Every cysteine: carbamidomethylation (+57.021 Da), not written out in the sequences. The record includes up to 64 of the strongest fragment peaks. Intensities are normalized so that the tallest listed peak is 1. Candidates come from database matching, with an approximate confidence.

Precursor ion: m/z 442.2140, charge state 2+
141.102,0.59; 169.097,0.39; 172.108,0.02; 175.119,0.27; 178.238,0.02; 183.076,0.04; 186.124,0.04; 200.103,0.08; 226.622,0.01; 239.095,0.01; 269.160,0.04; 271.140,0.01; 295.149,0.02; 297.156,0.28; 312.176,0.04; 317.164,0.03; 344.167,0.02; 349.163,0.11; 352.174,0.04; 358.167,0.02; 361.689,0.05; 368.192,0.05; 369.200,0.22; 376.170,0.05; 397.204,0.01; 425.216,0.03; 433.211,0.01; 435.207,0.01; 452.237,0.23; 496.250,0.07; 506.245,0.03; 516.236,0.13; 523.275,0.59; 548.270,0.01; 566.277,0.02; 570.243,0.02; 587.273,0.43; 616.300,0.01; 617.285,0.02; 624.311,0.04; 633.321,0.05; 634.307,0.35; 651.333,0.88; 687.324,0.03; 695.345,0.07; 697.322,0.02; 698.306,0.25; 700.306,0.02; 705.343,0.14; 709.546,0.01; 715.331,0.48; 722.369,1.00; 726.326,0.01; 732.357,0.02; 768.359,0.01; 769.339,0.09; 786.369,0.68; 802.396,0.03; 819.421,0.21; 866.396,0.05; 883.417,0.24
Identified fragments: 175.119 -> y1, 312.176 -> y2, 369.200 -> y3, 516.236 -> y4, 587.273 -> y5, 715.331 -> y6, 358.167 -> y6 2+, 786.369 -> y7, 169.097 -> b2, 297.156 -> b3, 368.192 -> b4, 295.149 -> y2-NH3, 352.174 -> y3-NH3, 452.237 -> y4-CH4SO, 523.275 -> y5-CH4SO, 570.243 -> y5-NH3, 651.333 -> y6-CH4SO, 698.306 -> y6-NH3, 722.369 -> y7-CH4SO, 769.339 -> y7-NH3, 141.102 -> a2, 269.160 -> a3, 433.211 -> prec-H2O 2+, 883.417 -> prec, 172.108 -> internal AQ-CO, 200.103 -> internal AQ, 271.140 -> internal AQA
Peptide call: PAQAM(ox)GHR
Estimated confidence: secure, 99%
Modifications: oxidation on M5 | Calculated mass: 882.4130 Da | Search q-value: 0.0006 | Cleavage: one end was not made by the enzyme | Residues whose order the peaks leave open: none

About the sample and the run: Species listed for the study: Spodoptera frugiperda and Trichoplusia ni. Sample conditions: strain: High Five; material: cells; extract: tryptic peptides, high pH reversed-phase prefractionated; method: MaxQuant Andromeda peak list, HCD FTMS. Digestion was done with trypsin. Peaks come from MaxQuant's processed lists, in which most multiply charged fragments are given as 1+.